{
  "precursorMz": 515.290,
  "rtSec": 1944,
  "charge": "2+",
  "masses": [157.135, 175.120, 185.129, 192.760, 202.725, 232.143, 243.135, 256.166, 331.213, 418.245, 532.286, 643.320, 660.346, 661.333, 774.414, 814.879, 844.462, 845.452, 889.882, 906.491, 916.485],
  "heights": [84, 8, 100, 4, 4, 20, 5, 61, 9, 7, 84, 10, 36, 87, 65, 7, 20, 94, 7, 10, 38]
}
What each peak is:
175.120 → y1
232.143 → y2
331.213 → y3
418.245 → y4
532.286 → y5
661.333 → y6
774.414 → y7
845.452 → y8
916.485 → y9
185.129 → b2
256.166 → b3
643.320 → y6-H2O
157.135 → a2
243.135 → internal LQ[Deamidated]
Best hit: LAALQ[Deamidated]NSVGR
Confidence: 0.99
Also possible: -
Explained intensity: 88% | Backbone bonds with an ion: 9 of 9 | From protein: Fibulin-7 (FBLN7, Q53RD9) | Residues: 62-71 | Observed mass: 1028.565 Da

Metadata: The sample material stems from Homo sapiens. Proteins were digested with trypsin. Dissociation method: HCD.